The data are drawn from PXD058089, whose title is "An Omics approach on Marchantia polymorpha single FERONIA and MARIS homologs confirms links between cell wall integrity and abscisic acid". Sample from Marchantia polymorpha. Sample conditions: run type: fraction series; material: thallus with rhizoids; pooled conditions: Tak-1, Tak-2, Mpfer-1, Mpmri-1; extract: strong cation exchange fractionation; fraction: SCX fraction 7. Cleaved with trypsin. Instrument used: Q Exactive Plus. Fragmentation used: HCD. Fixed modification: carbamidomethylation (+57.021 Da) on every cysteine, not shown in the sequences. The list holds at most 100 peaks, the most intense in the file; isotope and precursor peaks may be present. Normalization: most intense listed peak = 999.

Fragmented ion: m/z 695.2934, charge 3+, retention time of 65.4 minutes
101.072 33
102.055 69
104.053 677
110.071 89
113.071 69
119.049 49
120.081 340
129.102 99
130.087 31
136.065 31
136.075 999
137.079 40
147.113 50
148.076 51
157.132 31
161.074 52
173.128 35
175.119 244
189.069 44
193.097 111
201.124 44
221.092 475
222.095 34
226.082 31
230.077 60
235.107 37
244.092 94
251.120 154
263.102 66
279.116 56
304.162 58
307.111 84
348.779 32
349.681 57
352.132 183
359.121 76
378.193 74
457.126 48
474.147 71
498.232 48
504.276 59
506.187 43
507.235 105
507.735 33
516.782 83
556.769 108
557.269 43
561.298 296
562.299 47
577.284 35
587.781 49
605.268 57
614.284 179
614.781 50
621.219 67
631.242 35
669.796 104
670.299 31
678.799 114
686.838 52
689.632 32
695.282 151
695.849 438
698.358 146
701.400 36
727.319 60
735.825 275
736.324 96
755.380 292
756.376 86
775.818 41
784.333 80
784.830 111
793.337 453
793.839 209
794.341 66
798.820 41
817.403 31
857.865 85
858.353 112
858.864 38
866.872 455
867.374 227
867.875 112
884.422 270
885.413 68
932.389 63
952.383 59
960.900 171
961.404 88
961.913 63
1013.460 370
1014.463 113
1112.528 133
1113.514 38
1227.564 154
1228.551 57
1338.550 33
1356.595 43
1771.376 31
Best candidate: YGMFDNEDVEEGHGSLER
Confidence: confident
Other candidates: none in contention
Elemental formula: C87H126N24O34S
Mass error: -0.3 ppm
Cleavages seen: 16 of 17
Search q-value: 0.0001
Source protein: Uncharacterized protein (Mp_1g18680, A0AAF6ARM8)
Position in protein: 532-549
Protein's organism: Marchantia polymorpha
Measured neutral mass: 2082.858 Da
Order not shown by the fragments: S15-L16
Peak annotations:
y1	175.12
y2	304.16
y4	504.28
y5	561.30
y6	698.36
y6²⁺	349.68
y7	755.38
y7²⁺	378.19
y8	884.42
y9	1013.46
y9²⁺	507.24
y10	1112.53
y10²⁺	556.77
y11	1227.56
y11²⁺	614.28
y12	1356.60
y12²⁺	678.80
y13²⁺	735.83
y14²⁺	793.34
y15²⁺	866.87
y16²⁺	932.39
y17²⁺	960.90
b2	221.09
b3	352.13
y9-H2O²⁺	498.23
y11-H2O²⁺	605.27
y12-H2O²⁺	669.80
y13-NH3²⁺	727.32
y14-H2O²⁺	784.33
y14-NH3²⁺	784.83
y15-H2O²⁺	857.87
y15-NH3²⁺	858.35
y17-NH3²⁺	952.38
a2	193.10
int GM-CO	161.07
int SL-CO	173.13
int GM	189.07
int SL	201.12
int NE-H2O	226.08
int DN	230.08
int FD-CO	235.11
int NE	244.09
int MF-CO	251.12
int FD	263.10
int MF	279.12
int DNE	359.12
int DNED	474.15
int FDNE	506.19
immonium E	102.06
immonium M	104.05
immonium H	110.07
immonium F	120.08
immonium Y	136.08
immonium Y 13C	137.08
b2 13C	222.10
y9²⁺ 13C	507.74
y10²⁺ 13C	557.27
y5 13C	562.30
y11²⁺ 13C	614.78
y12-H2O²⁺ 13C	670.30
y13²⁺ 13C	736.32
y7 13C	756.38
y14²⁺ 13C	793.84
y14²⁺ 13C2	794.34
y15²⁺ 13C	867.37
y15²⁺ 13C2	867.88
y17²⁺ 13C	961.40
y17²⁺ 13C2	961.91
y9 13C	1014.46